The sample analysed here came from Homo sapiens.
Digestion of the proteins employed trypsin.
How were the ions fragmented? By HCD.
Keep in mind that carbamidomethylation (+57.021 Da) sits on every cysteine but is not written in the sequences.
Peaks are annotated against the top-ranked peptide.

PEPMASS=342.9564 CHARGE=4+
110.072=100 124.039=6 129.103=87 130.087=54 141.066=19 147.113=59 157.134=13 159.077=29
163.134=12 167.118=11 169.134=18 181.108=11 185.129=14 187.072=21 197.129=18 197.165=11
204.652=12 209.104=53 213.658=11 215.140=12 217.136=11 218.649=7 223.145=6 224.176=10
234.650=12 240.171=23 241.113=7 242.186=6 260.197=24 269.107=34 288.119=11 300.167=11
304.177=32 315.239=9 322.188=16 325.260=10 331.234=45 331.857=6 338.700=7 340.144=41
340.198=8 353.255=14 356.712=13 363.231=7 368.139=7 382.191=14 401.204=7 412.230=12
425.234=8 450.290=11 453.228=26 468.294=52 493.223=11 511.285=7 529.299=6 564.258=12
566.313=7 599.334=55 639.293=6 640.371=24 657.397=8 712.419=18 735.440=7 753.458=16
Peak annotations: 147.113 [y1]; 260.197 [y2]; 331.234 [y3]; 468.294 [y4]; 234.650 [y4²⁺]; 599.334 [y5]; 300.167 [y5²⁺]; 712.419 [y6]; 356.712 [y6²⁺]; 129.103 [b2²⁺]; 657.397 [b6]; 130.087 [y1-NH3]; 242.186 [y2-H2O]; 412.230 [y7-H2O²⁺]; 240.171 [b2-NH3]; 353.255 [b3-NH3]; 640.371 [b6-NH3]; 753.458 [b7-NH3]; 511.285 [b9-NH3²⁺]; 338.700 [precursor-NH3⁴⁺]; 141.066 [internal TG-H2O]; 157.134 [internal AL-CO]; 159.077 [internal TG]; 181.108 [internal HA-CO]; 185.129 [internal AL]; 187.072 [internal GE]; 197.129 [internal IT-H2O]; 209.104 [internal HA]; 215.140 [internal IT]; 241.113 [internal MH-CO]; 269.107 [internal MH]; 288.119 [internal TGE]; 322.188 [internal HAL]; 340.144 [internal MHA]; 382.191 [internal IMH]; 401.204 [internal ITGE]; 453.228 [internal IMHA]; 110.072 [imm. H]
Interpretation: KKITGEIMHALK
Conf.: 99%
Mods: none
Elemental formula: C61H109N17O16S
Theoretical neutral mass: 1367.7959 Da
Explained intensity: 79%
Cleavages seen: 7 of 11
From protein: PDZ and LIM domain protein 7 (PDLIM7, Q9NR12)
Position in protein: 346-357
Protein's organism: Homo sapiens